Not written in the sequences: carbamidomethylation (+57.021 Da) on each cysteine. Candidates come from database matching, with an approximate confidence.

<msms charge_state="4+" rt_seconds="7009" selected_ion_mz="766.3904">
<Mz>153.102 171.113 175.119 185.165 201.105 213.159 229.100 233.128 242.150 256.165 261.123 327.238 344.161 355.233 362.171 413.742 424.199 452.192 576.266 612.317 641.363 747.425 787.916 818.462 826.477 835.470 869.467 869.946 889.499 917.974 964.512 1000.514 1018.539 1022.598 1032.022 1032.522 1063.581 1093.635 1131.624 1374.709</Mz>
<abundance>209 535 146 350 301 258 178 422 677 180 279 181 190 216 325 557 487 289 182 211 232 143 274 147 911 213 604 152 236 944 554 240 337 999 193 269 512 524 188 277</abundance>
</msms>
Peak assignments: 917.974 (y16^2+), 869.467 (b9), 185.165 (a2), 1018.539 (y9), 362.171 (PYT internal), 1374.709 (y12), 787.916 (y14^2+), 1032.522 (y18^2+ M+1), 213.159 (b2), 1000.514 (b10), 889.499 (y8), 641.363 (b7), 612.317 (y16^3+), 1032.022 (y18^2+), 344.161 (PYT-H2O internal), 1131.624 (y10), 576.266 (PYTVD internal), 818.462 (y7), 747.425 (y6)
Proposed peptide: LVASAQALDMPMPYTVDQIEAAKEETLK 90%
PTMs: none
Monoisotopic mass: 3061.5352 Da
Precursor mass error: -0.9 ppm
Matched intensity: 40%
Bond coverage: 12 of 27
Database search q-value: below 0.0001
Protein match: Branched-chain-amino-acid aminotransferase (ilvE, Q5LX36)
Species: Ruegeria pomeroyi
Looks chimeric with: VAALLSGDVDFIAPVPPTDLKR, 3+, precursor 765.43. Ions: 171.113 (b2), 175.119 (y1), 242.150 (b3), 355.233 (b4), 826.477 (y7), 1022.598 (y9), 1093.635 (y10)

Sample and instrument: Organisms in this study: Alteromonas macleodii and Ruegeria pomeroyi DSS-3. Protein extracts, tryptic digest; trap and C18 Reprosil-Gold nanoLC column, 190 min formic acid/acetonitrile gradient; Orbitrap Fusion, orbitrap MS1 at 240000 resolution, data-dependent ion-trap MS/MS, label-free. Recorded for this sample: strain: DSS-3; material: cells; medium: acetate. For digestion, trypsin was used. Spectrometer: Orbitrap Fusion.